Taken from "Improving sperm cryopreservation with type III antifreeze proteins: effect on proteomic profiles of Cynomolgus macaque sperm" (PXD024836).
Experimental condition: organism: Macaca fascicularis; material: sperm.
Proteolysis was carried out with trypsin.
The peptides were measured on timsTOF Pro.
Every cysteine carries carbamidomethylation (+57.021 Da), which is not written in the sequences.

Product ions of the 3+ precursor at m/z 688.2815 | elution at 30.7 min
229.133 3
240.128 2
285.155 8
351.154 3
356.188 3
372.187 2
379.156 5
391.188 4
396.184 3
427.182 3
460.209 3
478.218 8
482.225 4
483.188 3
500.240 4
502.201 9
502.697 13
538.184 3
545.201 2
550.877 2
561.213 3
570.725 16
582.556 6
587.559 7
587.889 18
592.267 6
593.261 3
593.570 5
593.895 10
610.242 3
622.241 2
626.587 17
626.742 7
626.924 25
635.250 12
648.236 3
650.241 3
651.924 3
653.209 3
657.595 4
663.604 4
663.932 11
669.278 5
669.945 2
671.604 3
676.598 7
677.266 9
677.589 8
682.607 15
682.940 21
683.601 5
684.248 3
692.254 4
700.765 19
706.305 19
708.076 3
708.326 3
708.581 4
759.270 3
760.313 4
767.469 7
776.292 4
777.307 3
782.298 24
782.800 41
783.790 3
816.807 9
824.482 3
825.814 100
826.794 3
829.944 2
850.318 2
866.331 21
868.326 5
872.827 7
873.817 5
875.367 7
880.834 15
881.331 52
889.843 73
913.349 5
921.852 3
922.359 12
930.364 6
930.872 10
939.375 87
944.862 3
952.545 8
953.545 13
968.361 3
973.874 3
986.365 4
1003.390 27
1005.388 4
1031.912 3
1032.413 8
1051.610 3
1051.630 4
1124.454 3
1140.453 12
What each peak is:
391.188 y3 +TDR
478.218 y4 +S
592.267 y5 +N
706.305 y6 +N
866.331 y7 +C
1003.390 y8 +H
502.201 y8++
1140.453 y9 +H
570.725 y9++
635.250 y10++ +E
700.765 y11++ +M
782.298 y12++ +Y
825.814 y13++ +S
889.843 y14++ +Q
939.375 y15++ +V
626.587 y15+++
285.155 b3 +GQV
500.240 b5 +QS
944.862 b16++
460.209 y4-H2O
986.365 y8-NH3
626.742 y10-NH3++
692.254 y11-NH3++
816.807 y13-H2O++
880.834 y14-H2O++
881.331 y14-NH3++
930.364 y15-H2O++
930.872 y15-NH3++
396.184 b4-NH3
482.225 b5-H2O
777.307 b7-NH3
682.607 p-NH3+++
1031.912 p++
356.188 internal QVQ
379.156 internal QSY
626.924 y15+++ 13C
682.940 p-NH3+++ 13C
782.800 y12++ 13C
1032.413 p++ 13C
Proposed peptides:
- GQVQSYMEHHCNNSTDR, probability 99%
Modified residues: only the fixed ones | Calculated mass: 2061.8381 Da | Error: -7.5 ppm | Intensity explained: 70% | Bond coverage: 14 of 16 | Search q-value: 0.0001 | Precursor neutral mass: 2061.823 Da